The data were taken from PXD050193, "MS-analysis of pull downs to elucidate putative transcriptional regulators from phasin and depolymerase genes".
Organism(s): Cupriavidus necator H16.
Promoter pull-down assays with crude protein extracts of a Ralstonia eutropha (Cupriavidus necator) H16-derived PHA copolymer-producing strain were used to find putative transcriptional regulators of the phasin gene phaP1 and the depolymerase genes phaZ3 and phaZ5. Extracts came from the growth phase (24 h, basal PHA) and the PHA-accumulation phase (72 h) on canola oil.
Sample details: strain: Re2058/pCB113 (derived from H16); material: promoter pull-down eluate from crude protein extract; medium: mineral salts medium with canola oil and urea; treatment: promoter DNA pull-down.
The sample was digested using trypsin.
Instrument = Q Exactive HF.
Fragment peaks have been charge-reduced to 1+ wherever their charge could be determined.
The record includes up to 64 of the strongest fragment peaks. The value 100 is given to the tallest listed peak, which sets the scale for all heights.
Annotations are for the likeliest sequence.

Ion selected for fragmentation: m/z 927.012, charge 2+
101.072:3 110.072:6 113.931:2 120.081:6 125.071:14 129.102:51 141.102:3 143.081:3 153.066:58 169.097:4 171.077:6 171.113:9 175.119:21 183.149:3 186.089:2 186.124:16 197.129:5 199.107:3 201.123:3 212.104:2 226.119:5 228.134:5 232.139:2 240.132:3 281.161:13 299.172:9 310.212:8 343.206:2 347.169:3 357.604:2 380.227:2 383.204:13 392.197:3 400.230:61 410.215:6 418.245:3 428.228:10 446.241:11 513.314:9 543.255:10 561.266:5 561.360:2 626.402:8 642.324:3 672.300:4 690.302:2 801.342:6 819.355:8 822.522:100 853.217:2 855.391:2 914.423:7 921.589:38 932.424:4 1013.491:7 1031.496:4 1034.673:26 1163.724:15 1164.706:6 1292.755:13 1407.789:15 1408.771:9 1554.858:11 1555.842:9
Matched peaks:
175.119 → y1
400.230 → y3
513.314 → y4
626.402 → y5
822.522 → y7
921.589 → y8
1034.673 → y9
1163.724 → y10
1292.755 → y11
1407.789 → y12
1554.858 → y13
171.077 → b2
299.172 → b3
446.241 → b4
561.266 → b5
690.302 → b6
819.355 → b7
932.424 → b8
1031.496 → b9
383.204 → y3-NH3
153.066 → b2-H2O
281.161 → b3-H2O
428.228 → b4-H2O
543.255 → b5-H2O
672.300 → b6-H2O
801.342 → b7-H2O
914.423 → b8-H2O
1013.491 → b9-H2O
143.081 → a2
418.245 → a4
186.124 → int. GK
197.129 → int. VP
226.119 → int. PQ
310.212 → int. IVP
101.072 → imm Q
120.081 → imm F
Sequences that fit:
1. [+42.0106]-AGKFDEEIVPVLIPQR (0.80)
2. other (0.20)